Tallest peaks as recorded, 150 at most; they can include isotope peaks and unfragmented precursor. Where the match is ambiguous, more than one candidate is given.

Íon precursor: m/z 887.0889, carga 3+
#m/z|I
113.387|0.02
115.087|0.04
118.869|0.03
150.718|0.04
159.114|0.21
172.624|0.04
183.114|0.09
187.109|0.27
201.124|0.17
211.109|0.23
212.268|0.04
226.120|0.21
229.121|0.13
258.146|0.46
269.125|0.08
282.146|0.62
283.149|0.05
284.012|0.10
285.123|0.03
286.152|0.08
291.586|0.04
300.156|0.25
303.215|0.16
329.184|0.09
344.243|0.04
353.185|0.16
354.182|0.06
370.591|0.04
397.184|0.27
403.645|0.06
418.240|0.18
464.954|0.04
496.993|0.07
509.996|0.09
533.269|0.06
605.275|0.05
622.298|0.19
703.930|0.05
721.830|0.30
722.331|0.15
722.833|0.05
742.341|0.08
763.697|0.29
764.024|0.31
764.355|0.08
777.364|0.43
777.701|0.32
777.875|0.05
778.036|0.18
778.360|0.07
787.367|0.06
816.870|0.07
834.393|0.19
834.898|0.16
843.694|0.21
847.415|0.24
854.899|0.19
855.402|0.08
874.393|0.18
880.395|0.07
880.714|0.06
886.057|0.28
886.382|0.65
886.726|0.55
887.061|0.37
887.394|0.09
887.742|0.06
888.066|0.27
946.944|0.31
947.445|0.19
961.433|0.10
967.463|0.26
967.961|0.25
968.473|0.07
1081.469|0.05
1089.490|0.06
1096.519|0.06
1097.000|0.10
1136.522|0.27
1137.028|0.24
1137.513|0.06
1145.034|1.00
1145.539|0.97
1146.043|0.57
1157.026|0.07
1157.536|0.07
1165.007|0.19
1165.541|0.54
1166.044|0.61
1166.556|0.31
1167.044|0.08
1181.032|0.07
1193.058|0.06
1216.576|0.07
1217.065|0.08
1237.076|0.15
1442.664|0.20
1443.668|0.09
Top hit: [Acetyl]-SVAAPGNQPQPQPQQQSPEDDDRK
Est. probability: 0.99
Competing matches: none close
Modifications: acetylation on the N-terminus; Calculated monoisotopic mass: 2658.2270 Da; Error: +6.7 ppm; Explained intensity: 45%; Bonds covered: 13 of 23; Taxon: Homo sapiens; Order not shown by the fragments: S1-V2, G6-Q8, P9-Q10, P11-Q12, P13-Q15, P18-D20, R23-K24
Identified fragments: 1145.03 y20²⁺; 1145.54 y20²⁺ iso1; 282.15 b3-H2O; 1146.04 y20²⁺ iso2; 946.94 y16²⁺; 721.83 y12²⁺; 397.18 internal PGNQ; 1136.52 y20-NH3²⁺; 300.16 b3; 1137.03 y20-NH3²⁺ iso1; 847.42 b9-NH3; 211.11 b2-H2O; 226.12 internal QP; 1442.66 y12; 834.39 y14²⁺; 947.45 y16²⁺ iso1; 622.30 b7-NH3; 874.39 y7; 418.24 y3; 201.12 a2; 834.90 y14²⁺ iso1; 303.22 y2; 353.19 b4-H2O; 722.33 y12²⁺ iso1; 229.12 b2; 961.43 y8; 1443.67 y12 iso1; 269.13 internal PGN; 787.37 y21³⁺; 533.27 y4; 1096.52 y19²⁺; 1089.49 y9; 354.18 internal QPQ; 722.83 y12²⁺ iso2; 283.15 b3-H2O iso1

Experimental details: The sample was obtained from Homo sapiens. The protein sample was treated with trypsin for digestion. The spectra were recorded with HCD fragmentation.